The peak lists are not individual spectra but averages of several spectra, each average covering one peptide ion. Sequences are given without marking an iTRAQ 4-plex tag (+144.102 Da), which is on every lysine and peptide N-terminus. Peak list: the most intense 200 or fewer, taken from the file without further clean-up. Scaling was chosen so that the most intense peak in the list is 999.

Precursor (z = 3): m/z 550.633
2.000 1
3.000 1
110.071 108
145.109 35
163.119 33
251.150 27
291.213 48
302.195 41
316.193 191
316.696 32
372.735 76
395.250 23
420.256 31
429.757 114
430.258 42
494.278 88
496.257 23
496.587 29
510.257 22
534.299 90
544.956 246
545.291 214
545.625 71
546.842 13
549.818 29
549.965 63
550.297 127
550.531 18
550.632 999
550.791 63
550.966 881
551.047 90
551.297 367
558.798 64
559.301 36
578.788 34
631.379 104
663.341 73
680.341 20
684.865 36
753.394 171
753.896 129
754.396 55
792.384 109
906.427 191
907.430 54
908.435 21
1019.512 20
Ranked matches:
- HIVHLNEENEK - near certain, 99%
PTMs: only the fixed ones | Chemical formula: C66[13C]6H116N20[15N]2O22 | Theoretical neutral mass: 1648.8777 Da | Share of listed intensity explained: 83% | Bond coverage: 10 of 10
Fragment annotation: imm. H (110.071); intact tag (145.109); int(HL) (251.150); y1 (291.213); b4^2+ (316.193); b4^2+ M+1 (316.696); b5^2+ (372.735); b2 (395.250); y2 (420.256); b6^2+ (429.757); b6^2+ M+1 (430.258); b7^2+ (494.278); y7^2+ (510.257); y3 (534.299); prec-NH3^3+ (544.956); prec-NH3^3+ M+1 (545.291); prec-NH3^3+ M+2 (545.625); prec^3+ (550.632); prec^3+ M+1 (550.966); prec^3+ M+2 (551.297); b8^2+ (558.798); b8^2+ M+1 (559.301); y8^2+ (578.788); b4 (631.379); y4 (663.341); b10^2+ (680.341); y10^2+ (684.865); y5 (792.384); y6 (906.427); y6 M+1 (907.430); y6 M+2 (908.435); y7 (1019.512)

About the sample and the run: The sample is from Plasmodium falciparum. Fragmented by HCD.